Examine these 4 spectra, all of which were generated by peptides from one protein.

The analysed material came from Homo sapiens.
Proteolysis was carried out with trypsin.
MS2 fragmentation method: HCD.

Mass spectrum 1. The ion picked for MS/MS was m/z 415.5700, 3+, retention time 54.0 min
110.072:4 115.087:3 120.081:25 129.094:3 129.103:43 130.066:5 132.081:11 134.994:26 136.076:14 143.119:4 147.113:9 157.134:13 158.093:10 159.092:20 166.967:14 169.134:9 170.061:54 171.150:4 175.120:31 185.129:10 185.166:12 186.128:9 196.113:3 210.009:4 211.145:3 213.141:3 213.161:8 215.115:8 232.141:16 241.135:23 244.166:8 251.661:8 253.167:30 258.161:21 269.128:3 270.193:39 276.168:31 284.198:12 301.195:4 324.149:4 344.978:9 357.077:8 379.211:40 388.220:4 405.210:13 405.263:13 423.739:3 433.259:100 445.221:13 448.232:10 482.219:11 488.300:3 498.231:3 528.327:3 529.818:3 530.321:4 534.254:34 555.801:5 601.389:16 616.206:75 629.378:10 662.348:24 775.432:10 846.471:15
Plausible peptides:
1. WVLALKEETR, probability 0.90
Fragment assignments:
110.072 4 ?
115.087 3 ?
120.081 25 ?
129.094 3 ?
129.103 43 ?
130.066 5 ?
132.081 11 ?
134.994 26 ?
136.076 14 ?
143.119 4 ?
147.113 9 ?
157.134 13 ?
158.093 10 y1-NH3
159.092 20 imm(W)
166.967 14 ?
169.134 9 ?
170.061 54 ?
171.150 4 ?
175.120 31 y1
185.129 10 ?
185.166 12 ?
186.128 9 ?
196.113 3 ?
210.009 4 ?
211.145 3 ?
213.141 3 ?
213.161 8 ?
215.115 8 ?
232.141 16 ?
241.135 23 ?
244.166 8 ?
251.661 8 ?
253.167 30 ?
258.161 21 a2
269.128 3 ?
270.193 39 ?
276.168 31 y2
284.198 12 int. VLA
301.195 4 ?
324.149 4 ?
344.978 9 ?
357.077 8 ?
379.211 40 y6-H2O^2+
388.220 4 y6^2+
405.210 13 y3
405.263 13 ?
423.739 3 y7^2+
433.259 100 ?
445.221 13 ?
448.232 10 ?
482.219 11 ?
488.300 3 ?
498.231 3 ?
528.327 3 ?
529.818 3 y9^2+
530.321 4 y9^2+ isotope
534.254 34 y4
555.801 5 ?
601.389 16 ?
616.206 75 ?
629.378 10 ?
662.348 24 y5
775.432 10 y6
846.471 15 y7

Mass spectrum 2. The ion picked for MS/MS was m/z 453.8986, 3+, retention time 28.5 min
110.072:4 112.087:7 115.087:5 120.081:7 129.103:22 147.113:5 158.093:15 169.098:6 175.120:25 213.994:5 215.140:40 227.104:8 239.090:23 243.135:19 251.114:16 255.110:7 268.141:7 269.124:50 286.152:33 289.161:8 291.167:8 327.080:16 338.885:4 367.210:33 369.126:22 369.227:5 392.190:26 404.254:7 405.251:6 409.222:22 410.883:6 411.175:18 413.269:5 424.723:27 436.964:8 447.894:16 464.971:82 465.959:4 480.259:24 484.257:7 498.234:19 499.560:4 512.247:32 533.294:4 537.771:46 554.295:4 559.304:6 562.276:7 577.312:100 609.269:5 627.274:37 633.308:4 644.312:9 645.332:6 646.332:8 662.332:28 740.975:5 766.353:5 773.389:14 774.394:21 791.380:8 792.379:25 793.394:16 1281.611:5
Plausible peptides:
1. ERPEDRPAFSR, probability 0.99
Fragment assignments:
110.072 4 ?
112.087 7 imm(R-NH3)
115.087 5 ?
120.081 7 imm(F)
129.103 22 ?
147.113 5 ?
158.093 15 y1-NH3
169.098 6 int. PA
175.120 25 y1
213.994 5 ?
215.140 40 ?
227.104 8 int. PE
239.090 23 ?
243.135 19 ?
251.114 16 ?
255.110 7 ?
268.141 7 b2-H2O
269.124 50 b2-NH3
286.152 33 b2
289.161 8 y5^2+
291.167 8 ?
327.080 16 ?
338.885 4 ?
367.210 33 y6^2+
369.126 22 ?
369.227 5 ?
392.190 26 b6^2+
404.254 7 ?
405.251 6 ?
409.222 22 y3
410.883 6 y10^3+
411.175 18 ?
413.269 5 ?
424.723 27 y7^2+
436.964 8 ?
447.894 16 p-H2O^3+
464.971 82 ?
465.959 4 ?
480.259 24 y4
484.257 7 ?
498.234 19 int. RPED
499.560 4 ?
512.247 32 b4
533.294 4 ?
537.771 46 y9^2+
554.295 4 ?
559.304 6 y5-H2O
562.276 7 ?
577.312 100 y5
609.269 5 b5-H2O
627.274 37 b5
633.308 4 ?
644.312 9 ?
645.332 6 ?
646.332 8 ?
662.332 28 ?
740.975 5 ?
766.353 5 b6-NH3
773.389 14 ?
774.394 21 ?
791.380 8 ?
792.379 25 ?
793.394 16 ?
1281.611 5 ?

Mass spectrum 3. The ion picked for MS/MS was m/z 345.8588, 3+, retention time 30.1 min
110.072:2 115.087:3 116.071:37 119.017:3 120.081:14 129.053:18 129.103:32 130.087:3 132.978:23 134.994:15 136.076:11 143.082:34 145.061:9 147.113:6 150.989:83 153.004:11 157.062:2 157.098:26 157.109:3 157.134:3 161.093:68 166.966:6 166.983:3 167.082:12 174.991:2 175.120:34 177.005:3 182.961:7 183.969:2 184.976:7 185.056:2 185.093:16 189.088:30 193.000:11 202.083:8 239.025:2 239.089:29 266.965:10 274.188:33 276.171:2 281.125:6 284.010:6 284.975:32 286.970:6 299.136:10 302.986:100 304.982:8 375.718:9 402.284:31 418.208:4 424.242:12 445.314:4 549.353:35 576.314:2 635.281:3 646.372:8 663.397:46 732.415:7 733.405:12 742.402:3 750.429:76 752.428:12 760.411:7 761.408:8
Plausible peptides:
1. TSPSNFKVR, probability 0.99
Fragment assignments:
110.072 2 ?
115.087 3 ?
116.071 37 ?
119.017 3 ?
120.081 14 imm(F)
129.053 18 ?
129.103 32 ?
130.087 3 ?
132.978 23 ?
134.994 15 ?
136.076 11 ?
143.082 34 ?
145.061 9 ?
147.113 6 ?
150.989 83 ?
153.004 11 ?
157.062 2 ?
157.098 26 ?
157.109 3 y1-H2O
157.134 3 ?
161.093 68 a2
166.966 6 ?
166.983 3 ?
167.082 12 ?
174.991 2 ?
175.120 34 y1
177.005 3 ?
182.961 7 ?
183.969 2 ?
184.976 7 ?
185.056 2 ?
185.093 16 ?
189.088 30 b2
193.000 11 ?
202.083 8 ?
239.025 2 ?
239.089 29 ?
266.965 10 ?
274.188 33 y2
276.171 2 ?
281.125 6 int. PSN-H2O
284.010 6 ?
284.975 32 ?
286.970 6 ?
299.136 10 int. PSN
302.986 100 ?
304.982 8 ?
375.718 9 y6^2+
402.284 31 y3
418.208 4 ?
424.242 12 y7^2+
445.314 4 ?
549.353 35 y4
576.314 2 ?
635.281 3 ?
646.372 8 y5-NH3
663.397 46 y5
732.415 7 y6-H2O
733.405 12 y6-NH3
742.402 3 ?
750.429 76 y6
752.428 12 ?
760.411 7 ?
761.408 8 ?

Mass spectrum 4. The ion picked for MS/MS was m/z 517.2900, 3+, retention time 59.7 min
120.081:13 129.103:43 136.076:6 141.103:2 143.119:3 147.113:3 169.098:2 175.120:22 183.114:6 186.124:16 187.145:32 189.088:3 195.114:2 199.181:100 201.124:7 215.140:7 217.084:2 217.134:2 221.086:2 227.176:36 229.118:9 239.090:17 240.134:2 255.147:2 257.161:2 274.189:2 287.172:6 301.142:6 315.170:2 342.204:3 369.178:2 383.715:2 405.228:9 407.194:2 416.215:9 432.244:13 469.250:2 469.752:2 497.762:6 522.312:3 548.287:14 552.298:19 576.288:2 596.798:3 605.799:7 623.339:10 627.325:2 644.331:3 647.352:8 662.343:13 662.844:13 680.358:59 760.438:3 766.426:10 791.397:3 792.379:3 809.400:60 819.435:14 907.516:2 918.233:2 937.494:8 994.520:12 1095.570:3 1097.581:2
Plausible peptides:
1. LLLDTGKEGAFMVR, probability 0.90
Fragment assignments:
120.081 13 imm(F)
129.103 43 ?
136.076 6 ?
141.103 2 ?
143.119 3 ?
147.113 3 ?
169.098 2 ?
175.120 22 y1
183.114 6 ?
186.124 16 int. GK
187.145 32 ?
189.088 3 int. DT-CO
195.114 2 ?
199.181 100 a2
201.124 7 int. LD-CO
215.140 7 ?
217.084 2 int. DT
217.134 2 ?
221.086 2 ?
227.176 36 b2
229.118 9 int. LD
239.090 17 ?
240.134 2 ?
255.147 2 ?
257.161 2 y2-NH3
274.189 2 y2
287.172 6 int. TGK
301.142 6 ?
315.170 2 int. GKE
342.204 3 int. LLD
369.178 2 ?
383.715 2 ?
405.228 9 y3
407.194 2 ?
416.215 9 int. TGKE
432.244 13 ?
469.250 2 y8^2+
469.752 2 y8^2+ isotope
497.762 6 y9^2+
522.312 3 ?
548.287 14 y10^2+
552.298 19 y4
576.288 2 ?
596.798 3 y11-H2O^2+
605.799 7 y11^2+
623.339 10 y5
627.325 2 ?
644.331 3 ?
647.352 8 ?
662.343 13 y12^2+
662.844 13 y12^2+ isotope
680.358 59 y6
760.438 3 ?
766.426 10 ?
791.397 3 y7-H2O
792.379 3 y7-NH3
809.400 60 y7
819.435 14 ?
907.516 2 ?
918.233 2 ?
937.494 8 y8
994.520 12 y9
1095.570 3 y10
1097.581 2 ?

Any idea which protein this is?
Tyrosine-protein kinase ITK/TSK (ITK, Q08881).

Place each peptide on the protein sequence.
TSPSNFKVR (21-29), WVLALKEETR (102-111), LLLDTGKEGAFMVR (252-265), ERPEDRPAFSR (597-607).

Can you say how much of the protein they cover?
Of 620 residues, they cover 44 (7%).